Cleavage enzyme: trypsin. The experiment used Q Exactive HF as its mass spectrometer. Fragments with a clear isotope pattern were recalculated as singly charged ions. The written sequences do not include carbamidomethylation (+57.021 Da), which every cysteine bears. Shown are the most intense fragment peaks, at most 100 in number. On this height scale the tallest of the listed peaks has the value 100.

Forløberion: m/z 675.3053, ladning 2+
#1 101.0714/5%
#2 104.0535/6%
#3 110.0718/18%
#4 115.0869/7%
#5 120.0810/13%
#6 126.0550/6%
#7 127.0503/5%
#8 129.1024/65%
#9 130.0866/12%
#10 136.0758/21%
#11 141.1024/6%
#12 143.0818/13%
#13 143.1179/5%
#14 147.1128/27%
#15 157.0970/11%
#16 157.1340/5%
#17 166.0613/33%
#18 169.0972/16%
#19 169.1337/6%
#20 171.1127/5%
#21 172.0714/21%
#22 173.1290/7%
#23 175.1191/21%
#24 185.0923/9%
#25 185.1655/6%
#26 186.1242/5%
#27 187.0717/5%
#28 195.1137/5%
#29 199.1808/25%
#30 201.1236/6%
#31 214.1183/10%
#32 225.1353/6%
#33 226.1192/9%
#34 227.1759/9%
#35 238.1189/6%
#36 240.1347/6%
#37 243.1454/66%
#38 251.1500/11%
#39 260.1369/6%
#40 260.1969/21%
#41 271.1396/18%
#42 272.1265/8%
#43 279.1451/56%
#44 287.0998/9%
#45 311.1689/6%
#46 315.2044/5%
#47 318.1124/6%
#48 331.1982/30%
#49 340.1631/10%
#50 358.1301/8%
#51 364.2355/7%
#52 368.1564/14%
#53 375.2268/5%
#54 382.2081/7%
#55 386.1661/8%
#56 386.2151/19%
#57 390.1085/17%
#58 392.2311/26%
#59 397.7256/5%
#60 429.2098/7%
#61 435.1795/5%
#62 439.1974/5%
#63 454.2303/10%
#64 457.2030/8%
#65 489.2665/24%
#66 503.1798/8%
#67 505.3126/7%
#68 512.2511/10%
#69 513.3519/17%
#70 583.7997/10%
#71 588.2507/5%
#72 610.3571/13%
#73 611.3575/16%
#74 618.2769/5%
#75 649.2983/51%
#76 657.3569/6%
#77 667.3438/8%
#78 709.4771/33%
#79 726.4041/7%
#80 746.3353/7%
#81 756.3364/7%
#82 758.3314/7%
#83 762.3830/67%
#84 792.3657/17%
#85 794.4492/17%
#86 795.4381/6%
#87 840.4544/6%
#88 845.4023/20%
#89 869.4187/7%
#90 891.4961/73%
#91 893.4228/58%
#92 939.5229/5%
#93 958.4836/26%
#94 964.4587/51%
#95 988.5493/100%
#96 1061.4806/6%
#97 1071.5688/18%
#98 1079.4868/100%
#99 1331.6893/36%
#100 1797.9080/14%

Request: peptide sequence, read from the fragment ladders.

For the precursor at m/z 675.3053 in charge state 2+, the neutral mass is 1348.596 Da.

y ladder, starting at 19.018 for water plus a proton, read from the C-terminus:
y1 147.1128: +128.0950 = K
y2 260.1969: +113.0841 = L/I
y3 375.2268: +115.0299 = D
y? 489.2665: +114.0397 = possibly N, or G + G
y? 649.2983: +160.0318 = C(+57.02)
y? 762.3830: +113.0847 = L/I
y? 893.4228: +131.0398 = M
y? 964.4587: +71.0359 = A
y? 1079.4868: +115.0281 = D
Last y ion to whole peptide (MH+): 270.12 = residues not identified by this step

We read the b series from the N-terminus, starting from a proton (1.007):
b? 172.0714: +171.0641 = a gap that could be G + N
b? 271.1396: +99.0682 = V
b? 386.1661: +115.0265 = D
b? 457.2030: +71.0369 = A
b? 588.2507: +131.0477 = M

Reading, N- to C-terminus: <gap 171.0641>VDAMLC<gap 114.0397>DLK (unresolved stretches are given as masses). Leu and Ile weigh the same, so both are written L.

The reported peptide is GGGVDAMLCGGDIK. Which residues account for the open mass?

171.0641 = GGG (calculated 171.064)
114.0397 = GG (calculated 114.043)
The whole peptide comes to 1348.612 Da, against 1348.596 measured.

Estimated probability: 99%
Peak identities:
- 104.0535: immonium M
- 129.1024: y_1-H2O
- 130.0866: y_1-NH3
- 147.1128: y_1
- 172.0714: b_3
- 214.1183: GGV internal
- 243.1454: a_4
- 260.1969: y_2
- 271.1396: b_4
- 272.1265: GVD internal
- 318.1124: DAM internal
- 368.1564: b_5-H2O
- 375.2268: y_3
- 386.1661: b_5
- 390.1085: CGGD internal
- 429.2098: a_6
- 439.1974: b_6-H2O
- 457.2030: b_6
- 489.2665: y_5
- 588.2507: b_7
- 649.2983: y_6
- 762.3830: y_7
- 893.4228: y_8
- 964.4587: y_9
- 1061.4806: y_10-H2O
- 1079.4868: y_10